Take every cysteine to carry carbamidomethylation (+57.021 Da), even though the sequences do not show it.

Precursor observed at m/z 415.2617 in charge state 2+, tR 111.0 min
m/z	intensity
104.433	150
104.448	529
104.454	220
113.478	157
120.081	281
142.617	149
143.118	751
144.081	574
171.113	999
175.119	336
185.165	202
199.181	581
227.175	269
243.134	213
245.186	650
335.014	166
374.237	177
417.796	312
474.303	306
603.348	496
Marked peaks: 175.119 y1 +R; 474.303 y4 +IVS; 603.348 y5 +E; 227.175 b2 +LL; 199.181 a2
ID: LLEIVSR [highly likely, 95%]
Modified residues: none; Chemical formula: C37H68N10O11; Bond coverage: 3 of 6; Protein's organism: Bordetella bronchiseptica; Order taken from the database: I4-S6

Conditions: Source species: Bordetella bronchiseptica. Sample details: material: cells; medium: Stainer-Scholte medium. Digestion was done with trypsin. Mass spectrometer used: Q Exactive.